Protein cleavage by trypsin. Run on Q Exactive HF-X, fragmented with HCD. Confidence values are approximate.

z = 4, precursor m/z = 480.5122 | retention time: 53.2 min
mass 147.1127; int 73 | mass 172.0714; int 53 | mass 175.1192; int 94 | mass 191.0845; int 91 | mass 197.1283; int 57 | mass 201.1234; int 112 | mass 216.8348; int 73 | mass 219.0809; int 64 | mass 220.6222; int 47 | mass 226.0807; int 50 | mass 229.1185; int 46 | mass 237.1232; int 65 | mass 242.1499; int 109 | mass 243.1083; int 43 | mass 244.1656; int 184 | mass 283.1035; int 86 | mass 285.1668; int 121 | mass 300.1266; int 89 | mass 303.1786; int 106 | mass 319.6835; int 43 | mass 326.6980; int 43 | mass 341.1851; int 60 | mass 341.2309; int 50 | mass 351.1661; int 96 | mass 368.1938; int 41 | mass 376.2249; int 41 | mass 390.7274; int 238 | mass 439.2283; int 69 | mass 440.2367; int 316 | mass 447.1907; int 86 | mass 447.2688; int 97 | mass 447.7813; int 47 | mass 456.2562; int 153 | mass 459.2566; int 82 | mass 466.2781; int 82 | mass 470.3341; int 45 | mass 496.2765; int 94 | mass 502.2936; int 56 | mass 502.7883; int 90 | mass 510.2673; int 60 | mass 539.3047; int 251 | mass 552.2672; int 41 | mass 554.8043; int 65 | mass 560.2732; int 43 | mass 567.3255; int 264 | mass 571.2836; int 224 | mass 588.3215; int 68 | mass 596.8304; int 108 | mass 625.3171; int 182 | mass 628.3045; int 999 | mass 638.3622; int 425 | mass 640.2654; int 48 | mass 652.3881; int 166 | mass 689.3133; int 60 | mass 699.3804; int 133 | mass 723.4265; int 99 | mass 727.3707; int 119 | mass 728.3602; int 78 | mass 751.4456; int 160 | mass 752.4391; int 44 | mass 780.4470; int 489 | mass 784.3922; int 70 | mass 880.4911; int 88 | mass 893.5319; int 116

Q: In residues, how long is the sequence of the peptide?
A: Residues: 18.

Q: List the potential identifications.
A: RALDDGVGNQLGALVHQR, probability 99%

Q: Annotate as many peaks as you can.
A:
- 172.0714: int. GN
- 175.1192: y1
- 201.1234: int. LD-28
- 220.6222: y3(2+)
- 229.1185: int. LD
- 242.1499: int. QL
- 243.1083: int. NQ
- 285.1668: y2-18
- 303.1786: y2
- 326.6980: y5(2+)
- 341.2309: b3
- 390.7274: y7(2+)
- 439.2283: b4-17
- 440.2367: y3
- 447.2688: y8(2+)
- 456.2562: b4
- 502.7883: y9-17(2+)
- 539.3047: y4
- 571.2836: b5
- 596.8304: y11(2+)
- 625.3171: b13-18(2+)
- 628.3045: b6
- 652.3881: y5
- 699.3804: a7
- 723.4265: y6
- 727.3707: b7
- 780.4470: y7
- 784.3922: b8
- 893.5319: y8
Probably co-isolated: M(ox)ALDIEIATYRK (3+, m/z 480.59): y1 147.1127, b2 219.0809, b4 447.1907, y3 466.2781, b5 560.2732, y4 567.3255, y5 638.3622, b6 689.3133, y6 751.4456, y7 880.4911